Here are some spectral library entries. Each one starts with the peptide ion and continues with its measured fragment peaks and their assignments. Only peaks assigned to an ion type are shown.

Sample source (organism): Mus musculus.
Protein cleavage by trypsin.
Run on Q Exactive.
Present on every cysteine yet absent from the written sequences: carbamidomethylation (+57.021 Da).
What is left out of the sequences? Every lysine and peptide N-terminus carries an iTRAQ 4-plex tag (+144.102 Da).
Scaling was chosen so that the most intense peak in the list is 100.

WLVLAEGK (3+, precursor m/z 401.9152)
• 102.055 (13) E immonium
• 145.108 (33) cleaved tag
• 157.133 (4) int LA-28
• 173.092 (9) int AE-28
• 174.622 (3) y2^2+
• 185.129 (3) int LA
• 201.087 (7) int AE
• 230.138 (5) y3-18^2+
• 291.215 (55) y1
• 303.195 (5) a1
• 330.226 (6) y2-18
• 331.189 (44) b1
• 348.236 (100) y2
• 416.278 (6) a2
• 444.273 (71) b2
• 459.268 (30) y3-18
• 477.280 (29) y3
• 515.346 (14) a3
• 543.341 (62) b3
• 548.316 (22) y4
• 656.426 (6) b4
Confidence in the match: 99%

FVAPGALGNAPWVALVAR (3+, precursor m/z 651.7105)
• 120.081 (27) F immonium
• 145.109 (42) cleaved tag
• 159.092 (16) W immonium
• 175.119 (31) y1
• 292.177 (13) b1
• 345.224 (11) y3
• 383.209 (12) int PWV
• 391.246 (17) b2
• 456.277 (9) y8^2+
• 458.308 (18) y4
• 462.283 (71) b3
• 529.345 (58) y5
• 616.359 (37) b5
• 628.414 (47) y6
• 687.396 (63) b6
• 689.383 (9) y14-17^2+
• 814.491 (21) y7
• 911.546 (100) y8
Confidence in the match: 99%

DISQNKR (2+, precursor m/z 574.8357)
• 145.109 (12) cleaved tag
• 157.108 (4) y1-18
• 175.119 (36) y1
• 260.136 (78) b1
• 345.227 (9) a2
• 373.220 (13) b2
• 388.728 (14) y5^2+
• 436.759 (5) y6-17^2+
• 442.242 (7) b3-18
• 445.270 (100) y6^2+
• 447.315 (7) y2
• 460.253 (5) b3
• 487.780 (8) b6^2+
• 544.332 (5) y3-17
• 561.359 (10) y3
• 565.834 (10) parent-18^2+
• 566.323 (35) parent-17^2+
• 588.312 (5) b4
• 602.337 (5) int SQNK
• 672.394 (5) y4-17
• 689.418 (13) y4
• 702.355 (6) b5
• 759.423 (15) y5-17
• 776.450 (58) y5
• 872.510 (11) y6-17
• 889.535 (49) y6
• 974.552 (7) b6
Confidence in the match: 99%